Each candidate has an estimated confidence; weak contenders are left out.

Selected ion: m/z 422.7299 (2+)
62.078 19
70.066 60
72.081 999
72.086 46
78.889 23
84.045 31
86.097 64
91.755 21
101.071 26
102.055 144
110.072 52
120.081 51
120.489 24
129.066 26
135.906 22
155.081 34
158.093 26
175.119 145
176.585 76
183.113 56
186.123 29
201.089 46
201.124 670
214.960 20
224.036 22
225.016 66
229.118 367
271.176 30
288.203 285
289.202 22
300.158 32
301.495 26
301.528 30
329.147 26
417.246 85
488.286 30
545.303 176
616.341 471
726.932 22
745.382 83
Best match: VEAGAEIR
ID confidence: very high
PTMs: none | Theoretical neutral mass: 843.4450 Da | Cleavages seen: 7 of 7 | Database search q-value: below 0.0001 | Protein's organism: Streptomyces peucetius | Precursor neutral mass: 843.445 Da | Order not shown by the fragments: none
Assigned peaks: 175.119: y1 | 288.203: y2 | 417.246: y3 | 488.286: y4 | 545.303: y5 | 616.341: y6 | 745.382: y7 | 229.118: b2 | 300.158: b3 | 158.093: y1-NH3 | 271.176: y2-NH3 | 201.124: a2 | 101.071: AG-CO internal | 129.066: AG internal | 201.089: EA internal | 329.147: EAGA internal | 72.081: immonium V | 84.045: immonium E-H2O | 86.097: immonium L/I | 102.055: immonium E

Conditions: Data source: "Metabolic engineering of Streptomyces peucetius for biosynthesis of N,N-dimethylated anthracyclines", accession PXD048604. organism=Streptomyces peucetius subsp. caesius. Proteolysis was carried out with trypsin. How were the spectra acquired? On Q Exactive HF, using HCD.